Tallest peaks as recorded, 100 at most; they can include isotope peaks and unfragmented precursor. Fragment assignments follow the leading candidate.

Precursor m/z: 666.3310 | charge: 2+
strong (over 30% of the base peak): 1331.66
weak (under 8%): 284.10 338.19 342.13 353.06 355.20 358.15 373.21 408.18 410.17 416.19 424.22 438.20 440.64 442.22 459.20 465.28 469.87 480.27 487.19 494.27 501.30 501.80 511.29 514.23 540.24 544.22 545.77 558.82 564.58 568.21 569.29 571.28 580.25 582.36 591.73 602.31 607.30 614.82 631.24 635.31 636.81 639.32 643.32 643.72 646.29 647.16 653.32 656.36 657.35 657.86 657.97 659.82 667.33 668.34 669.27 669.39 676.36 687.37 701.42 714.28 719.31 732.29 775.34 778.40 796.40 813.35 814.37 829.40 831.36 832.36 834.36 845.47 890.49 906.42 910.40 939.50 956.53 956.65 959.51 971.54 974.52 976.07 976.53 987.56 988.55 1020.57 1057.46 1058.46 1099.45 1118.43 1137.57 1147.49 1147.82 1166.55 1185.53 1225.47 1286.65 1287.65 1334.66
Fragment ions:
y4	501.30
y6 +TV	701.42
y8 +GS	845.47
y9 +E	974.52
y10 +Y	1137.57
y10^2+	569.29
b2 +[+57.0215]-HY	358.15
b3 +E	487.19
b5 +GS	631.24
b6 +T	732.29
b7 +V	831.36
b7^2+	416.19
b9 +PE	1057.46
y5-H2O	582.36
b6-H2O	714.28
b7-H2O	813.35
b8-H2O	910.40
a3	459.20
precursor	1331.66
internal PEK	355.20
b7 isotope	832.36
b9 isotope	1058.46
First choice: [+57.0215]-HYEGSTVPEKK
ID confidence: 0.45
Competing matches: H[+57.0215]YEGSTVPEKK (0.40)
These differ only in where the modification sits.
From protein: Haptoglobin (HP, P00738) | Organism: Homo sapiens

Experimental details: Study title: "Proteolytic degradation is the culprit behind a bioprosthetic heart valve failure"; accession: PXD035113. The origin of the sample is Homo sapiens. Leaflet tissue homogenised in T-PER with protease inhibitors, acetone precipitation, urea, DTT/iodoacetamide, trypsin digestion, C18 ZipTip desalting; nanoUHPLC C18 (Bruker Fifteen column), timsTOF Pro DDA-PASEF, positive mode. Protease used: trypsin.